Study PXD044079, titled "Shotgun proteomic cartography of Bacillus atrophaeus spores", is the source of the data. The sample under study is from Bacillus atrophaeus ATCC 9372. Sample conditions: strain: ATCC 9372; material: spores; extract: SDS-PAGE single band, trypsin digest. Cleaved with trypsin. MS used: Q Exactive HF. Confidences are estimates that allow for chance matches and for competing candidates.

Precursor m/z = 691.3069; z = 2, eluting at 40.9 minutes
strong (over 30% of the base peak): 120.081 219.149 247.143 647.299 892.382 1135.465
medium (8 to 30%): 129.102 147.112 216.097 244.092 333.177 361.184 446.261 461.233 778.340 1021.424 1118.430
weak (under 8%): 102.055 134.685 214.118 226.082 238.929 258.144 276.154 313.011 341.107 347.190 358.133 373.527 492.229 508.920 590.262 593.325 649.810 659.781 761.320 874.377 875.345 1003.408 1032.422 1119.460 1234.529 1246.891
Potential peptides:
  FVNENMGENAEK 99%
Mods: none
Molecular formula: C57H88N16O22S
Mass error: +0.9 ppm
Explained intensity: 87%
Bonds covered: 10 of 11
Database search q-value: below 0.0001
From protein: YnaD (BATR1942_01300, A0ABM5LTX4)
Measured neutral mass: 1380.599 Da
Stretches of unproven order: G7-E8
Peak labels:
102.055,Imm-E
120.081,Imm-F
129.102,y(1)-H2O
147.112,y(1)
214.118,internal VN
216.097,internal NE-CO
219.149,a(2)
226.082,internal NE-H2O
244.092,internal NE
247.143,b(2)
258.144,y(2)-H2O
276.154,y(2)
347.190,y(3)
358.133,internal NEN
361.184,b(3)
461.233,y(4)
647.299,y(6)
761.320,y(7)-NH3
778.340,y(7)
874.377,y(8)-H2O
875.345,y(8)-NH3
892.382,y(8)
1003.408,y(9)-H2O
1021.424,y(9)
1118.430,y(10)-NH3
1135.465,y(10)
1234.529,y(11)